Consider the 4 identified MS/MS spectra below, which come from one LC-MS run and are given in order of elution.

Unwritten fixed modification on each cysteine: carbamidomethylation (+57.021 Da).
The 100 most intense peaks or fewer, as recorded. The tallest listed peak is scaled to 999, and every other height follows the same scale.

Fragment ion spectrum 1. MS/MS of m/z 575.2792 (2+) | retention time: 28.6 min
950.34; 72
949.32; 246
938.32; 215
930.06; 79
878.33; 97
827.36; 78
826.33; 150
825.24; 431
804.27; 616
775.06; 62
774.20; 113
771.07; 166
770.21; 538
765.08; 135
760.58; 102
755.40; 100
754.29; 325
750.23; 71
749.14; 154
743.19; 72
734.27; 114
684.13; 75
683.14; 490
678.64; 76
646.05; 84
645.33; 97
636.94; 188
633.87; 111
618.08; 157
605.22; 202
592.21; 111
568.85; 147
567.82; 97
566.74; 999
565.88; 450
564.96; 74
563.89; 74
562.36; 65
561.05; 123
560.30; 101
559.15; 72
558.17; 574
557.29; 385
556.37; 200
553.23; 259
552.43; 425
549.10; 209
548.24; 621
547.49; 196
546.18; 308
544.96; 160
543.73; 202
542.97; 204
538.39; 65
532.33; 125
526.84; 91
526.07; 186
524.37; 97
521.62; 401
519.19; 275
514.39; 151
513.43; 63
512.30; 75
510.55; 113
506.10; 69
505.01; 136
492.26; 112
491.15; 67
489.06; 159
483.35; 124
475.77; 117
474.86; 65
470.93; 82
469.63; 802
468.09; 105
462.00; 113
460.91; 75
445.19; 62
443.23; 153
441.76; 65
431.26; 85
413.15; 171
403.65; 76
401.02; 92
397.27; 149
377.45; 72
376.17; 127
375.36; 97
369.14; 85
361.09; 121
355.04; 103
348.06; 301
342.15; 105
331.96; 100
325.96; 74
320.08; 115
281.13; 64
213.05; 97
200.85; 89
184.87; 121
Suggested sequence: AEAEMLETQK - 90%
PTMs: none
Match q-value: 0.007
What each peak is: y6^2+ at 375.36, y3 at 376.17, b4 at 401.02, b5 at 532.33, parent-H2O^2+ at 565.88, b6 at 645.33, b7 at 774.20, b7 isotope at 775.06, y7 at 878.33, y8 at 949.32, y8 isotope at 950.34

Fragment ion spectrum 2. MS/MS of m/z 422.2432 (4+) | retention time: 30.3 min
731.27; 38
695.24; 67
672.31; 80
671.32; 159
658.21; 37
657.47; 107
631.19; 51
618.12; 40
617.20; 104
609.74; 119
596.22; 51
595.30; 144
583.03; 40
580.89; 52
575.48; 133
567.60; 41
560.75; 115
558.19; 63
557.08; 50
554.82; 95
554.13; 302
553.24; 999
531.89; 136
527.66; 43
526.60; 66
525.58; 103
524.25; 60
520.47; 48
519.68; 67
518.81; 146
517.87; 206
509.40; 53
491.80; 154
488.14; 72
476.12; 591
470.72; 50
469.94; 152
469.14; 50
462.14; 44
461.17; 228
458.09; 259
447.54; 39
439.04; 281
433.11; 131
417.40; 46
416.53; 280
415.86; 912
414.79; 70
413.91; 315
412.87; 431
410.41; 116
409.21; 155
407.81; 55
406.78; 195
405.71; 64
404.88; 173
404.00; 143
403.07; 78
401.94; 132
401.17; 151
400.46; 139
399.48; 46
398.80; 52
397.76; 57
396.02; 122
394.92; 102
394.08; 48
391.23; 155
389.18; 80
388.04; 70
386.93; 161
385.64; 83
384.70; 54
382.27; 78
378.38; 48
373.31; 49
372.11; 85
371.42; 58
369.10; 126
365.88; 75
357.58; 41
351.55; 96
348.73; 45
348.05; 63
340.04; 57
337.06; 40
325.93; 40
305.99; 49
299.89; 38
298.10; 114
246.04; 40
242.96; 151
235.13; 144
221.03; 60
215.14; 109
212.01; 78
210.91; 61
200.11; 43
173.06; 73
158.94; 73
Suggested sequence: IEEPPPTKVPEPPKK - 90%
PTMs: none
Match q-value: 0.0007
What each peak is: a2 at 215.14, b3 or y3 at 372.11, y10^2+ at 560.75, y11^2+ or b11^2+ at 609.74

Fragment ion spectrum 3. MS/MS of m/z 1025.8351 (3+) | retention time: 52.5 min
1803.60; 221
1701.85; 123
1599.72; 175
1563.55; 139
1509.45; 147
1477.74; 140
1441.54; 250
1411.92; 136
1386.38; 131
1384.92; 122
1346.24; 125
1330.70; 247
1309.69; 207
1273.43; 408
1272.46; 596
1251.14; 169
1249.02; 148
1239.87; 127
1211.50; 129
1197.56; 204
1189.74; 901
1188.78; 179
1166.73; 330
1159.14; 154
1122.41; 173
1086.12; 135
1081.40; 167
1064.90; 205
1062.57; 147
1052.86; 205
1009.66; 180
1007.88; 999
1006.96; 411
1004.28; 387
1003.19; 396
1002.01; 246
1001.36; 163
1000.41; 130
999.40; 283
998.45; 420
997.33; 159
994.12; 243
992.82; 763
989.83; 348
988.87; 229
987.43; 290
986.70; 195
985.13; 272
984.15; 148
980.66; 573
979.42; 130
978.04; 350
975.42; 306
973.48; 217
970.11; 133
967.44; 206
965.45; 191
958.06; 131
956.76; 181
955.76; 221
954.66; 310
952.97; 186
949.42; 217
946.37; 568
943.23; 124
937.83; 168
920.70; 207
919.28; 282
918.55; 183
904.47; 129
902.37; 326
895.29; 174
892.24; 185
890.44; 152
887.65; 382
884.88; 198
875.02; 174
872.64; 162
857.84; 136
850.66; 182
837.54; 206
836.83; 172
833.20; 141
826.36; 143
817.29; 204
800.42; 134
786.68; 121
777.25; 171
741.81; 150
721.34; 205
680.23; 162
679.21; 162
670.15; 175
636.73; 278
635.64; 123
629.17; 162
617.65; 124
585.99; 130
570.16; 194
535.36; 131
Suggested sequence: RSNSVDTGPSSSLSTPTEPLSPTSSLGEER - 90%
PTMs: none
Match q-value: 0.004
What each peak is: y7 at 777.25, y15^2+ or b8-NH3 at 800.42, b8 at 817.29, b18^2+ at 902.37, y9 at 975.42, b20-H2O^2+ at 998.45, b10 at 1001.36, b20^2+ at 1007.88, y10 at 1062.57, y21^2+ at 1081.40, y12 at 1272.46, y12 isotope at 1273.43, y15 at 1599.72

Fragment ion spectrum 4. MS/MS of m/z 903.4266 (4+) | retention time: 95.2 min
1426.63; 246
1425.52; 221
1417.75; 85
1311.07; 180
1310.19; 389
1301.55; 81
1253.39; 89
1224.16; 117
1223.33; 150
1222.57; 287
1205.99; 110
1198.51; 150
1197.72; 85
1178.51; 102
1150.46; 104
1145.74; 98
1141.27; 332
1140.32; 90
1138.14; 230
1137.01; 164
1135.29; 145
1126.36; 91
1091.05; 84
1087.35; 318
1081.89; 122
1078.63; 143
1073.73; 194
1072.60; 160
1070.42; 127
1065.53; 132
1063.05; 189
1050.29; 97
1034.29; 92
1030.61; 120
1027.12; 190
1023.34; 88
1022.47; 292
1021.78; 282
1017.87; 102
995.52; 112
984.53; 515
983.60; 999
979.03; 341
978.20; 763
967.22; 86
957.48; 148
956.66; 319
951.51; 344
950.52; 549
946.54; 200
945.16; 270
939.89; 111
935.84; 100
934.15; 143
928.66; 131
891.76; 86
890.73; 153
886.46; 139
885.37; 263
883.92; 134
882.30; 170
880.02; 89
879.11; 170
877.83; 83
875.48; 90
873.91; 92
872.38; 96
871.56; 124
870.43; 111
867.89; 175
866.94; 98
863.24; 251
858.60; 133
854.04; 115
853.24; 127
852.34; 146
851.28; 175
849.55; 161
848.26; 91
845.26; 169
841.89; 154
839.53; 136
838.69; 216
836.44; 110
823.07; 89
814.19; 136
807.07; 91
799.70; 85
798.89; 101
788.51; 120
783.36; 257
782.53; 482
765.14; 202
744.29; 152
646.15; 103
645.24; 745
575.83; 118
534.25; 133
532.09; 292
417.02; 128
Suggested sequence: AGAEGSSNVFSM(ox)FDQTQIQEFKEAFTVIDQNR - 90%
PTMs: oxidation on M12
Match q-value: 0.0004
What each peak is: y5 at 645.24, y5 isotope at 646.15, y6 at 744.29, y7 at 845.26, y16^2+ at 983.60, y17^2+ at 1034.29, b20^2+ at 1072.60, b13 at 1301.55, b24^2+ at 1310.19

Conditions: The peptides result from digestion with trypsin. Spectra were acquired by CID fragmentation. MS2 resolution: low (0.5 m/z tolerance).